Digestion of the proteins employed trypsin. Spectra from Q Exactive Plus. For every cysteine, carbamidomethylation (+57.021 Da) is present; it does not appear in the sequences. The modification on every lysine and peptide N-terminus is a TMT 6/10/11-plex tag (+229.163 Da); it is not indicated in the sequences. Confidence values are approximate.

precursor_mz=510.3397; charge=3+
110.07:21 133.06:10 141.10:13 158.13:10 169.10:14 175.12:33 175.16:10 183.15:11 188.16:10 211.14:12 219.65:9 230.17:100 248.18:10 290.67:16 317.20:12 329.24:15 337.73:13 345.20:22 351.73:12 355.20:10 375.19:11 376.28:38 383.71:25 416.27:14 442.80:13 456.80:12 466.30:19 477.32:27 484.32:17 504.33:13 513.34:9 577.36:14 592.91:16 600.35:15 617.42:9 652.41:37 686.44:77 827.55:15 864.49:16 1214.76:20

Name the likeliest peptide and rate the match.
- DKPLLQK	firm, 98%

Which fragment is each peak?
230.17 = whole tag, 317.20 = a1, 345.20 = b1, 351.73 = b2++, 376.28 = y1, 456.80 = b4++, 504.33 = y2, 513.34 = b5++, 592.91 = y6++, 617.42 = y3, 827.55 = y5

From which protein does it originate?
Albumin (ALB, P35747), residues 303 to 309.

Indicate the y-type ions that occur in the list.
y1, y2, y3, y5 and y6.

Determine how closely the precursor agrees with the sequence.
m/z calculated: 510.3392. Resulting error: +1.0 ppm.

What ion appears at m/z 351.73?
mz=351.73; ion=b2++; description=the first 2 residues (DK), charge 2+